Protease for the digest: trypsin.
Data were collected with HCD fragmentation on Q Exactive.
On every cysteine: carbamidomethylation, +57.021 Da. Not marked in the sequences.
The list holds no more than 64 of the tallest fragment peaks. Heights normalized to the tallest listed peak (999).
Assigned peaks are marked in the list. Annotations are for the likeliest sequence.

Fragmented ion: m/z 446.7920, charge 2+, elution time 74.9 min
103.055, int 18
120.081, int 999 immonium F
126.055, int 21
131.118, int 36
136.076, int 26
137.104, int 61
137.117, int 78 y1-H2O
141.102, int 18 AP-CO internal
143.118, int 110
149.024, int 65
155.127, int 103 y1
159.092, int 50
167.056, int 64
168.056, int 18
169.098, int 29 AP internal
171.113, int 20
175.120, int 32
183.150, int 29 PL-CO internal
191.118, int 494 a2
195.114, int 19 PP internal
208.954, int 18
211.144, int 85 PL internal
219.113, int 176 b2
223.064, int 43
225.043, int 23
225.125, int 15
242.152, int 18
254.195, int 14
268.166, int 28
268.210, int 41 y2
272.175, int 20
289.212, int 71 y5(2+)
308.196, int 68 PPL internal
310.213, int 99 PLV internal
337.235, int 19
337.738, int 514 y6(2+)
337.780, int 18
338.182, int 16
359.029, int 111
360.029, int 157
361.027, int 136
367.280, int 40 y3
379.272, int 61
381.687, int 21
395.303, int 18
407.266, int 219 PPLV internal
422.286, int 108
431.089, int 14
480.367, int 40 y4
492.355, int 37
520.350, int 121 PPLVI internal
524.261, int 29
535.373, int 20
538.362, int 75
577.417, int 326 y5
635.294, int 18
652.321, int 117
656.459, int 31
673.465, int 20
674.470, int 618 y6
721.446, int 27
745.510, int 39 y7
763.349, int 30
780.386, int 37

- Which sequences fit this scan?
  1. FAPPLVIK[Label:13C(6)15N(2)] (0.99)

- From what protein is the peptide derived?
  Ornithine aminotransferase, mitochondrial (OAT, P04181), residues 414 to 421.

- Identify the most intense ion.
  The peak at m/z 120.081 comes from immonium F, that is, the immonium ion of phenylalanine.

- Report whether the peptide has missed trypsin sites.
  No.

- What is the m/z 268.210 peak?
  m/z 268.210 is y2: the last 2 residues (IK), charge 1+.